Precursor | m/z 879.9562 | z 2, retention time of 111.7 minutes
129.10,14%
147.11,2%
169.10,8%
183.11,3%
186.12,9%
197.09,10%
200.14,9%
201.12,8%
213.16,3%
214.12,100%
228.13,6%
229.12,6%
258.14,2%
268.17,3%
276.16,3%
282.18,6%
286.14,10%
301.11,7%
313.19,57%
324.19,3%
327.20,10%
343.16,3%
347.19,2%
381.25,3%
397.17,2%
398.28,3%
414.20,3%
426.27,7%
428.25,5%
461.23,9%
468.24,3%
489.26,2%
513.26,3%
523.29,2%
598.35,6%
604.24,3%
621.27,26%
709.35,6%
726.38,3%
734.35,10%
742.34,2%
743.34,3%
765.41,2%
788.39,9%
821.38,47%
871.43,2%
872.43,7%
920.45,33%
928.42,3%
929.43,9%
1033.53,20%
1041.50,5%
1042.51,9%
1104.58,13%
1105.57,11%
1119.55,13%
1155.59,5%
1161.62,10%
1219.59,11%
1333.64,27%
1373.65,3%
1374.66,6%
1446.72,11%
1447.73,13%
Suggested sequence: VNVLNDALVSIC[Carbamidomethyl]NAEK
Reliability: firm
Next best: none
Formula: C74H127N21O26S
Calculated mass: 1757.8982 Da
Backbone bonds with an ion: 14 of 15
Protein match: 40S ribosomal protein S15a (NEMVEDRAFT_v1g159589, A7RJV0)
Measured neutral mass: 1757.898 Da
Labelled peaks: 147.11 (y1 +K); 276.16 (y2 +E); 347.19 (y3 +A); 461.23 (y4 +N); 621.27 (y5 +C[Carbamidomethyl]); 734.35 (y6 +I); 821.38 (y7 +S); 920.45 (y8 +V); 1033.53 (y9 +L); 1104.58 (y10 +A); 1219.59 (y11 +D); 1333.64 (y12 +N); 1446.72 (y13 +L); 214.12 (b2 +VN); 313.19 (b3 +V); 426.27 (b4 +L); 726.38 (b7 +NDA); 129.10 (y1-H2O); 258.14 (y2-H2O); 604.24 (y5-NH3); 197.09 (b2-NH3); 523.29 (b5-NH3); 709.35 (b7-NH3); 186.12 (a2); 398.28 (a4); 871.43 (precursor-NH3++); 183.11 (internal SI-H2O); 200.14 (internal LN-CO); 201.12 (internal SI); 213.16 (internal VL); 228.13 (internal LN); 301.11 (internal NDA); 327.20 (internal NVL); 343.16 (internal LND); 414.20 (internal LNDA); 1447.73 (y13 isotope)

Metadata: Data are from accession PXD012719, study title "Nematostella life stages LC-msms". The origin of the sample is Nematostella vectensis. The proteins had been digested by trypsin. Spectra were recorded on Q Exactive using HCD fragmentation.